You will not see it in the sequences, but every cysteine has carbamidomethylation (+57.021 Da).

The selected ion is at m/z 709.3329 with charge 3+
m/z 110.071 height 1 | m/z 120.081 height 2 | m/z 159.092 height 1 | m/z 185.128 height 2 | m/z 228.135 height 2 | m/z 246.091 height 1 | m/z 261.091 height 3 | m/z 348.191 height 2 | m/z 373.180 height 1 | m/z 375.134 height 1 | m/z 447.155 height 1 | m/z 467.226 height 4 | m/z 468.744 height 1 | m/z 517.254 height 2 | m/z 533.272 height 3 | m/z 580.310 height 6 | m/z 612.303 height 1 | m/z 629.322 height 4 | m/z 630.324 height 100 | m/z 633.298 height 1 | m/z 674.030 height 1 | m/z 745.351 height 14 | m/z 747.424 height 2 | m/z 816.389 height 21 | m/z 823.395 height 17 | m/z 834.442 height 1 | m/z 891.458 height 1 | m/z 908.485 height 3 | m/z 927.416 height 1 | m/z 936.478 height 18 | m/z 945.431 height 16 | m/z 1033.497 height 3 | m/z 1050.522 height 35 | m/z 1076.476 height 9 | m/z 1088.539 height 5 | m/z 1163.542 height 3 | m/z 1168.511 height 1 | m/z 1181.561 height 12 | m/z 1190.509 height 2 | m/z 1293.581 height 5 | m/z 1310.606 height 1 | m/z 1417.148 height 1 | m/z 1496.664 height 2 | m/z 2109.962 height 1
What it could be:
  SELHIENLNMEADPGQYR[+10.0083], 0.99
PTMs: a heavy SILAC label on R18 | Chemical formula: C83[13C]6H138N22[15N]4O32S | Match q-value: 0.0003 | From protein: Basigin (BSG, P35613) | Location: 283-300 | Order taken from the database: S1-H4, E6-N7, G15-Q16
Fragment matches: 630.324 -> y5 | 1050.522 -> b9 | 816.389 -> y7 | 936.478 -> b8 | 823.395 -> b7 | 945.431 -> y8 | 745.351 -> y6 | 1181.561 -> b10 | 1076.476 -> y9 | 580.310 -> b5 | 1293.581 -> b11-NH3 | 467.226 -> b4 | 533.272 -> y4 | 908.485 -> a8 | 1033.497 -> b9-NH3 | 261.091 -> int ME | 1190.509 -> y10 | 348.191 -> y2 | 517.254 -> b9-NH3^2 | 1496.664 -> b13 | 185.128 -> y1 | 228.135 -> int NL | 373.180 -> y6^2 | 246.091 -> int NM | 1310.606 -> b11 | 110.071 -> imm H | 447.155 -> int MEAD | 927.416 -> y8-H2O | 468.744 -> b8^2 | 375.134 -> int NME

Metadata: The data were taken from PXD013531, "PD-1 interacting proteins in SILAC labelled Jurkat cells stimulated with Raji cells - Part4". Sample source (organism): Homo sapiens. Conditions of this sample: strain: Jurkat T cells with heavy-labelled Raji B cells; material: PD-1-OST affinity-purified complexes from cell lysate; extract: Strep-Tactin affinity purification. Proteins were proteolysed with trypsin. Mass spectrometer used: Orbitrap Fusion Lumos. Charge deconvolution was applied to those fragments whose charge was readable.